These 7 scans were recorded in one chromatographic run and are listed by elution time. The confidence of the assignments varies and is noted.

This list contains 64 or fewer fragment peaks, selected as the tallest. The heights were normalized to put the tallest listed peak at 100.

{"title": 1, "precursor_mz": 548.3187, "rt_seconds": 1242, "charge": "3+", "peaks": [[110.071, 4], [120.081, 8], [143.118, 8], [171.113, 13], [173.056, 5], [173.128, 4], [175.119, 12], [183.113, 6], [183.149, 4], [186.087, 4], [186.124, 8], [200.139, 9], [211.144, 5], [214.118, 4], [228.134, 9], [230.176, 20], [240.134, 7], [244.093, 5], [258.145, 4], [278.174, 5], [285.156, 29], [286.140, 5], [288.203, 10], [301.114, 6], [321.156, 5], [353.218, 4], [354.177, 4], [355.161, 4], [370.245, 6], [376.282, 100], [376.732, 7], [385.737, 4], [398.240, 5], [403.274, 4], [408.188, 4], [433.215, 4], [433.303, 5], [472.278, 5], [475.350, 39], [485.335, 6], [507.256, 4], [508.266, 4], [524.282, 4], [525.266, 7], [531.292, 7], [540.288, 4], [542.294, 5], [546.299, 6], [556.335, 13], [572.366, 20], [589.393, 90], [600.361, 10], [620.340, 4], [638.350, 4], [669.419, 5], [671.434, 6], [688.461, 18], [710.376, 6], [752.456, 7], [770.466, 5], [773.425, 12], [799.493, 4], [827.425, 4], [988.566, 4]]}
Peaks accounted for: 376.282 y1+ +K(tmt), 475.350 y2+ +V, 589.393 y3+ +N, 688.461 y4+ +V, 988.566 y7+ +GDQ, 171.113 b2+ +VA, 285.156 b3+ +N, 398.240 b4+ +L, 542.294 b6+ +GS, 827.425 b9+ +LGD, 572.366 y3-NH3+, 671.434 y4-NH3+, 799.493 y5-NH3+, 524.282 b6-H2O+, 525.266 b6-NH3+, 638.350 b7-NH3+, 143.118 a2+, 370.245 a4+, 173.056 int. GD, 186.087 int. AN, 186.124 int. VN-CO, 200.139 int. NL-CO, 214.118 int. VN, 228.134 int. NL, 240.134 int. LGS-H2O, 244.093 int. DQ, 258.145 int. LGS, 286.140 int. LGD, 301.114 int. GDQ
Rank 1: VANLGSLGDQVNVK(tmt)
Est. probability: 99%
Mods: a TMT 6/10/11-plex tag on K14
Mass error: +5.5 ppm
Order not shown by the fragments: V1-A2, G5-S6, G8-D9

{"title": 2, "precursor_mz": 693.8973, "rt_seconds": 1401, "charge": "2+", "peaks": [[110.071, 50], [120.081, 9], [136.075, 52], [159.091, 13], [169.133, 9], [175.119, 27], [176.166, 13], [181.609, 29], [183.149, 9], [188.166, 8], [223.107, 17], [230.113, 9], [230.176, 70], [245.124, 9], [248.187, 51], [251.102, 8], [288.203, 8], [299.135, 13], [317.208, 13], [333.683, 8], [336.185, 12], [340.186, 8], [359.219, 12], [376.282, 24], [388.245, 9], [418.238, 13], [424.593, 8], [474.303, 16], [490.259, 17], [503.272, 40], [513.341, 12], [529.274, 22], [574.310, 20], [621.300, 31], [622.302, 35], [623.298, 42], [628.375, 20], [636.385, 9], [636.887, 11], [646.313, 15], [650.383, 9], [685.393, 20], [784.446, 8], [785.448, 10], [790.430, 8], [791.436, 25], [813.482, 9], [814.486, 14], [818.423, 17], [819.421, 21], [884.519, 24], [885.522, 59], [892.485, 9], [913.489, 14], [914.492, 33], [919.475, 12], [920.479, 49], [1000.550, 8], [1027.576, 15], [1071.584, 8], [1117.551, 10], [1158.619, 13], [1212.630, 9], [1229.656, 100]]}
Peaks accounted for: 175.119 y1+ +R, 474.303 y4+ +LVS, 813.482 y7+ +PLE, 884.519 y8+ +A, 317.208 b1+ +(tmt)-S, 388.245 b2+ +A, 503.272 b3+ +D, 574.310 b4+ +A, 784.446 b6+ +PL, 913.489 b7+ +E, 245.124 y2-NH3+, 685.393 p-NH3++
Rank 1: (tmt)-SADAPLELVSR
Est. probability: 99%
Mods: a TMT 6/10/11-plex tag on the N-terminus
Mass error: +6.0 ppm
Cleavage: one end was not made by the enzyme
Order not shown by the fragments: P5-L6, L8-S10

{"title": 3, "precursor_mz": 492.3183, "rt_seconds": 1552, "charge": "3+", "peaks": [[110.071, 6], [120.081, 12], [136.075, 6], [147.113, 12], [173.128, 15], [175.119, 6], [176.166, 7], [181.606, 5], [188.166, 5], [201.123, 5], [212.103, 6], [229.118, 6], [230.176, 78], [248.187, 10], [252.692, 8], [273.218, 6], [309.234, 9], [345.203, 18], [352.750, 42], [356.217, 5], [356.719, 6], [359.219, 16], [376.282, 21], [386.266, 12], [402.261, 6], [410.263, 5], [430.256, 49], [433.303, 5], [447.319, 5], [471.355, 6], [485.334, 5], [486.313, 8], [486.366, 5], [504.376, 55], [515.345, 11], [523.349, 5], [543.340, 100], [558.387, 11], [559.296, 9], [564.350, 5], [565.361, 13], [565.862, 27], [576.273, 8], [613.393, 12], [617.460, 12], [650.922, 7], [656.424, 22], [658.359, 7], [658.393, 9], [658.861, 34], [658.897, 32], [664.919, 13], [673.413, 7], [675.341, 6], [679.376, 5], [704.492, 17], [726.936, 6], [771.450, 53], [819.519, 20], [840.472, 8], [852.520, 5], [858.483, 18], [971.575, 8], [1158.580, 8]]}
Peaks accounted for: no assignments
Rank 1: none found

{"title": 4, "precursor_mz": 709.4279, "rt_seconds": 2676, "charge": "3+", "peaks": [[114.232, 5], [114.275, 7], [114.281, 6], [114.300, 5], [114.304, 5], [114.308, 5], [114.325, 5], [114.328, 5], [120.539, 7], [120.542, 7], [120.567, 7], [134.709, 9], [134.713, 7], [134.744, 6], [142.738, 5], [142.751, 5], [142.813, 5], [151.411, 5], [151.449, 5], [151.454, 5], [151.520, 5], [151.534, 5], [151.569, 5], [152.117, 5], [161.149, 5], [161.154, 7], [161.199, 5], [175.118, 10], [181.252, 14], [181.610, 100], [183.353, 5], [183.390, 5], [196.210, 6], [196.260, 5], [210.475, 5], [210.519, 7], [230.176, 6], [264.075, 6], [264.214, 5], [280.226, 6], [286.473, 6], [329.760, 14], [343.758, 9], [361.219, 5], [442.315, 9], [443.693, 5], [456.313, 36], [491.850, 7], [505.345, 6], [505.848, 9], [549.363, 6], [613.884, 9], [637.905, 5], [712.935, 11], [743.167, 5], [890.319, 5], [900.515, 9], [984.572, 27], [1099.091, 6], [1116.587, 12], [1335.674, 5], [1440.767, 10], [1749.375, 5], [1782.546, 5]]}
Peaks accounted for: 175.118 y1+ +R, 361.219 y3+ +VS, 900.515 y8+, 1116.587 y10+ +ST(fo), 1440.767 y13+ +PQV, 343.758 b2++ +(tmt)-K(tmt)V, 456.313 b4++ +PQ, 505.848 b5++ +V, 549.363 b6++ +S, 613.884 b7++ +T(fo), 712.935 b9++ +PT
Rank 1: (tmt)-K(tmt)VPQVST(fo)PTLVEVSR
Est. probability: 75%
Also possible: (tmt)-K(tmt)VPQVS(fo)TPTLVEVSR 10%
The peaks do not settle the modification site.

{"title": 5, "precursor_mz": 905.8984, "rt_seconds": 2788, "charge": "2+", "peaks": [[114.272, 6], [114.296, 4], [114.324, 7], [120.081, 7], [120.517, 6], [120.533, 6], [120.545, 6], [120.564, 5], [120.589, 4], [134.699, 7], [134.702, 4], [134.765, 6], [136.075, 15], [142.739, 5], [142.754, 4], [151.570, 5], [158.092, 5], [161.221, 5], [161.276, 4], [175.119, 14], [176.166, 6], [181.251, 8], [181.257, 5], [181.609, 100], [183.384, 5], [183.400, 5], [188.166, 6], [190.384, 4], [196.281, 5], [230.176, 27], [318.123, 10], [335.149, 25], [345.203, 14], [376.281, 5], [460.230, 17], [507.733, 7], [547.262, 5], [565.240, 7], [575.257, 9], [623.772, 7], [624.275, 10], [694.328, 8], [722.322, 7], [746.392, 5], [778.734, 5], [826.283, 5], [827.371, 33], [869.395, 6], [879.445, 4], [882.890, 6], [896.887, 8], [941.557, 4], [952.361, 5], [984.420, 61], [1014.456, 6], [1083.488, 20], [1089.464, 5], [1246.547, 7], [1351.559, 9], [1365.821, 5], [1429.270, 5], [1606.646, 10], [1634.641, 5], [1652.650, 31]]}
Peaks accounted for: 175.119 y1+ +R, 335.149 y2+ +C(cam), 565.240 y4+ +TE, 827.371 y6+ +VY, 1089.464 y8+ +FD, 1351.559 y10+ +S(fo)F, 345.203 b1+ +(tmt)-D, 460.230 b2+ +D, 575.257 b3+ +S(fo), 722.322 b4+ +F, 869.395 b5+ +F, 984.420 b6+ +D, 1083.488 b7+ +V, 1246.547 b8+ +Y, 158.092 y1-NH3+, 318.123 y2-NH3+, 547.262 a3+, 694.328 a4+, 896.887 p-H2O++, 120.081 imm(F), 136.075 imm(Y)
Rank 1: (tmt)-DDS(fo)FFDVYTEC(cam)R
Est. probability: 85%
Also possible: something else 15%
Mods: a TMT 6/10/11-plex tag on the N-terminus, formylation on S3 and carbamidomethylation on C11
Mass error: +5.7 ppm
Order not shown by the fragments: T9-E10

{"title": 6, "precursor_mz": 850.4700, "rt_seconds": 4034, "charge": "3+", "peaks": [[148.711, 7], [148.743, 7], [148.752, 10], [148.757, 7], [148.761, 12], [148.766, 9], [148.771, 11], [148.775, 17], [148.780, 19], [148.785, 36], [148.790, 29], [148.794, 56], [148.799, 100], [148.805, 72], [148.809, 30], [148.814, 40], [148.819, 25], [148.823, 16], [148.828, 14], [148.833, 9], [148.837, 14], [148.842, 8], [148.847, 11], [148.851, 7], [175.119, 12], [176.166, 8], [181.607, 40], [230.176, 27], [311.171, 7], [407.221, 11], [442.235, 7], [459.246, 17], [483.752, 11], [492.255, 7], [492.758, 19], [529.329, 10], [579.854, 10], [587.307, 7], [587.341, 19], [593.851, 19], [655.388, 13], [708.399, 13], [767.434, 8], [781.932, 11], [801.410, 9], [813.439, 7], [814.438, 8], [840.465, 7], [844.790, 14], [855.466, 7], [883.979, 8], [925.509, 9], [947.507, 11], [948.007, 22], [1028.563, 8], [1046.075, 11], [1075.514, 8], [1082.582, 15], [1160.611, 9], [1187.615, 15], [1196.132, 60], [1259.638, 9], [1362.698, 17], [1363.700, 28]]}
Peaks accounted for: no assignments
Rank 1: none found

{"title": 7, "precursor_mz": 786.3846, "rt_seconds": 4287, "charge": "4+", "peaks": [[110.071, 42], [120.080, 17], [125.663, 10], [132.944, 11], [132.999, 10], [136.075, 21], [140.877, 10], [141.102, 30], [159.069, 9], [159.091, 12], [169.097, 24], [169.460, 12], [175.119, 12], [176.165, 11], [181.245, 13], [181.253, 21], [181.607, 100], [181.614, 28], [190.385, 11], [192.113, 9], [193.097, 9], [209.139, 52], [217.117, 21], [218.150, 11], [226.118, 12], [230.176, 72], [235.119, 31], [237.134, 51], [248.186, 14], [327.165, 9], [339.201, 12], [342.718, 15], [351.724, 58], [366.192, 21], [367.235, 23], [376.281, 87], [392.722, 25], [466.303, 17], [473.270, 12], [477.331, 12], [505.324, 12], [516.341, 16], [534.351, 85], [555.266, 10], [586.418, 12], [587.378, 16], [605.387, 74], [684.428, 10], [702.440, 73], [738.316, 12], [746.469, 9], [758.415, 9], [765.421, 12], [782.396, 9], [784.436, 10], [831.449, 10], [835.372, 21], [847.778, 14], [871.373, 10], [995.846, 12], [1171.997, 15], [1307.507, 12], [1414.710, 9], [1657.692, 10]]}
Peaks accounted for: 376.281 y1+ +K(tmt), 477.331 y2+ +T, 534.351 y3+ +G, 605.387 y4+ +A, 702.440 y5+ +P, 351.724 y5++, 237.134 b2+ +HV, 555.266 b5+ +FNG, 1307.507 b12+, 871.373 b16++, 516.341 y3-H2O+, 587.378 y4-H2O+, 684.428 y5-H2O+, 342.718 y5-H2O++, 366.192 b3-H2O+, 209.139 a2+, 141.102 int. PA-CO, 169.097 int. PA, 226.118 int. PAG, 235.119 int. PH, 110.071 imm(H), 120.080 imm(F), 136.075 imm(Y), 159.091 imm(W)
Rank 1: HVFNGMGYDGDNISPHLAWDDVPAGTK(tmt)
Est. probability: 90%
Mods: a TMT 6/10/11-plex tag on K27
Mass error: +8.8 ppm
Order not shown by the fragments: H1-V2, F3-G5, M6-N12, I13-H16, L17-V22

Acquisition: The sample under study is from Escherichia coli. Sample details: strain: DH5-alpha; material: cell lysate digest; medium: LB broth. Proteolysis: trypsin. For these measurements the instrument was Orbitrap Fusion and fragmentation was done by HCD.